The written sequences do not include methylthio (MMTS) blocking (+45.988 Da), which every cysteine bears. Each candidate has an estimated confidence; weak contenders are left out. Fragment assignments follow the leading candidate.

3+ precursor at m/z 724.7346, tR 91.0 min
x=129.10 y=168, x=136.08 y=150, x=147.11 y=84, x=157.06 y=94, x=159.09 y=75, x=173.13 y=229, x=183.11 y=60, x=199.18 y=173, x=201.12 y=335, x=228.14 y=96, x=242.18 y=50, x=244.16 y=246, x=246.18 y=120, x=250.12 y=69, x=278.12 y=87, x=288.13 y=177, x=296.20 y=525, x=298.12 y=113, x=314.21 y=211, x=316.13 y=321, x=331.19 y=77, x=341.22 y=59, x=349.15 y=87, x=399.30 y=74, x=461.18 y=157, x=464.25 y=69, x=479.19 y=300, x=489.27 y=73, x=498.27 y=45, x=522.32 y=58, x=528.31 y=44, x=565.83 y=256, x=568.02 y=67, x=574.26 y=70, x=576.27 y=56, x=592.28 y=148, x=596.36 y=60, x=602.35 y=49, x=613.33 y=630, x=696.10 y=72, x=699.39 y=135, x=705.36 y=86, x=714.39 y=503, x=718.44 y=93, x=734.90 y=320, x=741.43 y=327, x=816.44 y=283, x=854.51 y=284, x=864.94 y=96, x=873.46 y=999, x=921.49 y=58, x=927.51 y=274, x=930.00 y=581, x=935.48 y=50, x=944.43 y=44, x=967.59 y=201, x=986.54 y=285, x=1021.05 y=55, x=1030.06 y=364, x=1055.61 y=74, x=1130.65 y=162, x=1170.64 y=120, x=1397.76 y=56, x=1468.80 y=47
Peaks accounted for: y_15 2+ 873.46; y_16 2+ 930.00; b_3-H2O 296.20; y_18 2+ 1030.06; b_2 201.12; y_13 2+ 734.90; y_17 2+ 986.54; y_14 2+ 816.44; y_8 927.51; a_2 173.13; b_3 314.21; y_1-H2O 129.10; imm(Y) 136.08; y_12 2+ 699.39; y_2 246.18; y_10 1170.64; y_15-NH3 2+ 864.94; int(NYA) 349.15; y_1 147.11; y_9 1055.61; y_4 489.27; b_2-H2O 183.11; int(LIN) 341.22; y_16-NH3 2+ 921.49; y_12 1397.76; y_18-H2O 2+ 1021.05; y_5 602.35; y_13 1468.80; y_9 2+ 528.31
Candidate sequences:
* LSLINYANIDKPEVINEVK (confidence 0.99)
Precursor mass error: -0.8 ppm; Explained intensity: 52%; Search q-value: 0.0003; Measured neutral mass: 2171.182 Da

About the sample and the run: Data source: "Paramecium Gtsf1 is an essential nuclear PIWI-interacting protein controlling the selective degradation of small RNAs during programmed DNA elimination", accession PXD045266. The sample was obtained from Paramecium triaurelia. Recorded for this sample: strain: 51; material: whole cells; time: about 1.5 h before onset of autogamy; extract: anti-FLAG immunoprecipitation. Cleavage enzyme: trypsin. What were the spectra measured on? LTQ Orbitrap Elite.